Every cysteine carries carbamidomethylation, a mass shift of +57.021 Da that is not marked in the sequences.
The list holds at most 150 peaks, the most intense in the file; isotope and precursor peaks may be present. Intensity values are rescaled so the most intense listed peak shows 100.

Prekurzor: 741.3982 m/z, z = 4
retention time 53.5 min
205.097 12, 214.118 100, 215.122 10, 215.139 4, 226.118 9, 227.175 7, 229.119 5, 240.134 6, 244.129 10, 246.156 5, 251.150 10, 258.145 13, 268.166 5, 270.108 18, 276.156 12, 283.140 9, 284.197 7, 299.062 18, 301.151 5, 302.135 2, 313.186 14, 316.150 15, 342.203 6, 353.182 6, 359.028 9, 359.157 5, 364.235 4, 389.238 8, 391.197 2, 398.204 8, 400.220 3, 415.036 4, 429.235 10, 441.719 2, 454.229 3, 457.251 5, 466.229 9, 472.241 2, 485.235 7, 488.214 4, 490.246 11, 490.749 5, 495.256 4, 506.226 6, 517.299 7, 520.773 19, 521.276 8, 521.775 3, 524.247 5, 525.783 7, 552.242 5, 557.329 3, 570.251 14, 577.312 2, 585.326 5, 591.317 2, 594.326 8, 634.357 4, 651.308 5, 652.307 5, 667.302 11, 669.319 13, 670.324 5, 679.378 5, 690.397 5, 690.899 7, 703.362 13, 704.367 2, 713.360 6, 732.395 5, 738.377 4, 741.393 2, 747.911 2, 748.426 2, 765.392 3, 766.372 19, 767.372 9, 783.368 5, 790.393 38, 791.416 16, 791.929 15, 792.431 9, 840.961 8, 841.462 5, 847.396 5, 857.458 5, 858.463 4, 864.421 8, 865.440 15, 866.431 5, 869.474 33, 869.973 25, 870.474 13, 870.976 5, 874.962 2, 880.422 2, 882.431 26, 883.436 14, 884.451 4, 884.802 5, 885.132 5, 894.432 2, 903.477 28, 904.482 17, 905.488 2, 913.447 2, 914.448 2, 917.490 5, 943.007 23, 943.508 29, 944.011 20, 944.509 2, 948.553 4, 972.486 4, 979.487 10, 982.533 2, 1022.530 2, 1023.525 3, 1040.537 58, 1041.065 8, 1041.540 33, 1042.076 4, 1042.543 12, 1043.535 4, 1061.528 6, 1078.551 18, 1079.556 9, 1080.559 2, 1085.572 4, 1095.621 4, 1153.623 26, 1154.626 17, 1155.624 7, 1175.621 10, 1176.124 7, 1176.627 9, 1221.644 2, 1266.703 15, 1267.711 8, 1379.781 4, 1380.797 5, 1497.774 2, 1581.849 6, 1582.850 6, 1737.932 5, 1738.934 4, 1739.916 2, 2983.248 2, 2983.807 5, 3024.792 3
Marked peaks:
FG internal	205.097
b2	214.118
b2 isotope	215.122
LL internal	227.175
DL internal	229.119
DK internal	244.129
IH internal	251.150
y2-H2O	258.145
PGD internal	270.108
y2	276.156
GDK internal	301.151
VSD internal	302.135
b3	313.186
SDL internal	316.150
DLL internal	342.203
b4-NH3	353.182
GVSD internal	359.157
LIH internal	364.235
y3	389.238
FGVS internal	391.197
GDKP internal	398.204
VGDK internal	400.220
SDLL internal	429.235
b9(2+)	441.719
PGDPV internal	466.229
b5	485.235
b10(2+)	490.246
b10(2+) isotope	490.749
y4	517.299
y9(2+)	520.773
y9(2+) isotope	521.276
y9(2+) 2nd isotope	521.775
y10(2+)	577.312
y12(2+)	690.397
y12(2+) isotope	690.899
y6	703.362
y6 isotope	704.367
precursor(4+)	741.393
y13(2+)	747.911
y7	790.393
y15(2+)	840.961
y15(2+) isotope	841.462
b9-H2O	864.421
y16(2+)	869.474
y16(2+) isotope	869.973
y16(2+) 2nd isotope	870.474
y16(2+) 3rd isotope	870.976
b9	882.431
b9 isotope	883.436
y8	903.477
y8 isotope	904.482
y8 2nd isotope	905.488
y17(2+)	943.007
y17(2+) isotope	943.508
y17(2+) 2nd isotope	944.011
y17(2+) 3rd isotope	944.509
b10	979.487
y9-H2O	1022.530
y9-H2O isotope	1023.525
y9	1040.537
y19(2+)	1041.065
y9 isotope	1041.540
y9 2nd isotope	1042.543
b11-NH3	1061.528
b11	1078.551
b11 isotope	1079.556
b11 2nd isotope	1080.559
y10	1153.623
y10 isotope	1154.626
y10 2nd isotope	1155.624
y22(2+)	1175.621
y22(2+) isotope	1176.124
y22(2+) 2nd isotope	1176.627
y11	1266.703
y11 isotope	1267.711
y12	1379.781
y14	1581.849
y14 isotope	1582.850
y16	1737.932
y16 isotope	1738.934
Suggested sequence: VNVGDKPGDPVFGVSDLLIHLSGEQLEK
Match confidence: 99%
Share of listed intensity explained: 71%
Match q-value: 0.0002
Order not fixed by the main ion series: V1-N2, G4-D5, P7-D9, G23-E24, E27-K28

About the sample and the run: Taxon: Roseburia intestinalis L1-82. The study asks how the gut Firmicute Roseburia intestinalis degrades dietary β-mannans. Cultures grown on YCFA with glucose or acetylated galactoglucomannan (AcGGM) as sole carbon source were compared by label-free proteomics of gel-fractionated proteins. Protein cleavage by trypsin. The peptide ions were fragmented by HCD; the mass spectrometer was Q Exactive.